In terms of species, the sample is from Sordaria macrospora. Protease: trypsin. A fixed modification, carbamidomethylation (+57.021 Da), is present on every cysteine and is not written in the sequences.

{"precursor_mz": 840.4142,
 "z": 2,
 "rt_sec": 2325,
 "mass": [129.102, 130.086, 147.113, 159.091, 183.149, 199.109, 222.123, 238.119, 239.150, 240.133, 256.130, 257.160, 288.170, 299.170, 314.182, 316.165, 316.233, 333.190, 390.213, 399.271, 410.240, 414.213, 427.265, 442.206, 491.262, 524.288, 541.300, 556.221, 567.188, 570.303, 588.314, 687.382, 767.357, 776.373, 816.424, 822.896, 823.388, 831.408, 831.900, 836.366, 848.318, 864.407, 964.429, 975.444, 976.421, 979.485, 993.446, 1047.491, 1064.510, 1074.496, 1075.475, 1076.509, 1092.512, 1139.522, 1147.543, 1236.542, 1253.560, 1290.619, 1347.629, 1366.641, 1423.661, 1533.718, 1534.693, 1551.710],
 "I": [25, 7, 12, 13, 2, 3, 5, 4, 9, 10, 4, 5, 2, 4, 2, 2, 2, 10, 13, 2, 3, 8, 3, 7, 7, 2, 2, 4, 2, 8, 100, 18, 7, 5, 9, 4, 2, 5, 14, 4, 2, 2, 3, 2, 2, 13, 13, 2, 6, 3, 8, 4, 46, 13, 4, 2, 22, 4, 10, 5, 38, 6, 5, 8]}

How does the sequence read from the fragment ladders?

The uncharged mass of the precursor at m/z 840.4142 (2+) is 1678.814 Da.

y-ion series, C-terminus onward, starting at 19.018 (water plus a proton):
y1 147.113: +128.095 = K
y2 333.190: +186.077 = W
y3 390.213: +57.023 = G
y4 491.262: +101.049 = T
y5 588.314: +97.052 = P
y6 687.382: +99.068 = V
y7 816.424: +129.042 = E
y8 979.485: +163.061 = Y
y9 1139.522: +160.037 = C(+57.02)
y10 1253.560: +114.038 = N
y11 1366.641: +113.081 = L/I
y12 1423.661: +57.020 = G
y13 1551.710: +128.049 = Q
From the last y ion to the intact peptide (MH+): 128.11 = K

The b series goes from the N-terminus, and its starting value is a proton (1.007):
b2 257.160: +256.153 = a gap that may be K + Q (this step gives no order)
b3 314.182: +57.022 = G
b4 427.265: +113.083 = L/I
b5 541.300: +114.035 = N
b7 864.407: +323.107 = a gap that may be C(+57.02) + Y (this step gives no order)
b8 993.446: +129.039 = E
b9 1092.512: +99.066 = V
b11 1290.619: +198.107 = a gap that may be P + T (this step gives no order)
b12 1347.629: +57.010 = G
b13 1533.718: +186.089 = W
From: last b ion; to: whole peptide (MH+ - H2O); difference: 128.09 = K

This spectrum was matched to KQGLNCYEVPTGWK, which has a computed mass of 1678.814 Da. The mass differences alone cannot distinguish L from I.

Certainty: 0.99
Interpreted peaks:
* 129.102 = y1-H2O
* 130.086 = y1-NH3
* 147.113 = y1
* 159.091 = imm W
* 199.109 = int. PT
* 238.119 = int. PTG-H2O
* 239.150 = b2-H2O
* 240.133 = b2-NH3
* 256.130 = int. PTG
* 257.160 = b2
* 299.170 = int. QGL
* 314.182 = b3
* 316.165 = y2-NH3
* 333.190 = y2
* 390.213 = y3
* 399.271 = a4
* 410.240 = b4-NH3
* 427.265 = b4
* 442.206 = int. PTGW
* 491.262 = y4
* 524.288 = b5-NH3
* 541.300 = b5
* 567.188 = int. NCYE
* 570.303 = y5-H2O
* 588.314 = y5
* 687.382 = y6
* 767.357 = b13++
* 776.373 = y13++
* 816.424 = y7
* 831.408 = prec-H2O++
* 831.900 = prec-NH3++
* 864.407 = b7
* 975.444 = b8-H2O
* 976.421 = b8-NH3
* 979.485 = y8
* 993.446 = b8
* 1074.496 = b9-H2O
* 1075.475 = b9-NH3
* 1092.512 = b9
* 1139.522 = y9
* 1236.542 = y10-NH3
* 1253.560 = y10
* 1290.619 = b11
* 1347.629 = b12
* 1366.641 = y11
* 1423.661 = y12
* 1533.718 = b13
* 1534.693 = y13-NH3
* 1551.710 = y13